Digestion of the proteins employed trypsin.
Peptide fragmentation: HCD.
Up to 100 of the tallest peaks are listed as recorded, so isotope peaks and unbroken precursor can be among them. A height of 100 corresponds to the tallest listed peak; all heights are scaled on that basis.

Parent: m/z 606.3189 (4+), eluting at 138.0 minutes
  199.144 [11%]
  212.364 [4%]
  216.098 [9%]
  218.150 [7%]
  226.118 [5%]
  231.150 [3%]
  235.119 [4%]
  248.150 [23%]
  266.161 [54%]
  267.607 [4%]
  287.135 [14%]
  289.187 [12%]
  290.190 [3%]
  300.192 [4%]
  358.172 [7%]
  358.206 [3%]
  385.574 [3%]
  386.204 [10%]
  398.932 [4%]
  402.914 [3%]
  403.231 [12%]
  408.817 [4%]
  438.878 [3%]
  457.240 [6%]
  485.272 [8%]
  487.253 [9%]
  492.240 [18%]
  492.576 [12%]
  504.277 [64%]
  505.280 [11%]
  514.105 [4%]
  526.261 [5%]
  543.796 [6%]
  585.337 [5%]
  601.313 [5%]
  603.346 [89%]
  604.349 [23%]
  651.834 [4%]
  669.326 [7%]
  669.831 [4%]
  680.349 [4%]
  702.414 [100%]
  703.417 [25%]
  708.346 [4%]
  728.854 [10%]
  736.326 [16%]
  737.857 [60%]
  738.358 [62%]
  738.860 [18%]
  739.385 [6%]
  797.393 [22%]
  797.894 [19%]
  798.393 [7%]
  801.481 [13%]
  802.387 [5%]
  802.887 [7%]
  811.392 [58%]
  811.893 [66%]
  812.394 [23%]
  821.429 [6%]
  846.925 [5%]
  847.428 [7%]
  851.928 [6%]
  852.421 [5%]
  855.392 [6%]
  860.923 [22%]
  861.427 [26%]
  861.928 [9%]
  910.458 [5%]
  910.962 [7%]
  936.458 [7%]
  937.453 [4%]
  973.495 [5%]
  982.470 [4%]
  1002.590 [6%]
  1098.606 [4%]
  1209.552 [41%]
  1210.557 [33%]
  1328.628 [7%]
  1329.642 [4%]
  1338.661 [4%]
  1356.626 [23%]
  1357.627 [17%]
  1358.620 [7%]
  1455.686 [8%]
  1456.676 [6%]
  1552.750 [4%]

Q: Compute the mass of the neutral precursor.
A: 2421.246 Da, calculated as (m/z − 1.00728) × 4.

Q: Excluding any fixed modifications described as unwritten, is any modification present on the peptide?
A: No reportable modification.

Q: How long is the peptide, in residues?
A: Length: 22 residues.

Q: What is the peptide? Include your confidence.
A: HKPQFTPHIDTGDFVVVTNAAK
ID confidence: very high, 99%
Other possibilities: none found

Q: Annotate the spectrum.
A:
VV internal: 199.144
TN internal: 216.098
y2: 218.150
PQ internal: 226.118
PH internal: 235.119
b2-H2O: 248.150
b2: 266.161
TNA internal: 287.135
y3: 289.187
y3 13C: 290.190
VVT internal: 300.192
TNAA internal: 358.172
y4-NH3: 386.204
y4: 403.231
b8++: 487.253
b13+++: 492.240
b13+++ 13C: 492.576
y5: 504.277
y5 13C: 505.280
b9++: 543.796
y6-H2O: 585.337
b10++: 601.313
y6: 603.346
y6 13C: 604.349
b11++: 651.834
b12++: 680.349
y7: 702.414
y7 13C: 703.417
PQFTPH internal: 708.346
b13-H2O++: 728.854
b13++: 737.857
b13++ 13C: 738.358
b13++ 13C2: 738.860
b6: 739.385
y8: 801.481
b14-H2O++: 802.387
b14-H2O++ 13C: 802.887
b14++: 811.392
b14++ 13C: 811.893
b14++ 13C2: 812.394
b15-H2O++: 851.928
b15++: 860.923
b15++ 13C: 861.427
b15++ 13C2: 861.928
b16++: 910.458
b16++ 13C: 910.962
b8: 973.495

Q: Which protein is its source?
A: Large ribosomal subunit protein uL13 (rplM, Q8KBK4), residues 46 to 67.

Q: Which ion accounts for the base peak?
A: It is y7 at m/z 702.414: the last 7 residues (VVTNAAK), charge 1+.

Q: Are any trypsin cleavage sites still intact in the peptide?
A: No missed cleavages.

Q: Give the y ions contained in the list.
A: y2, y3, y4, y5, y6, y7 and y8.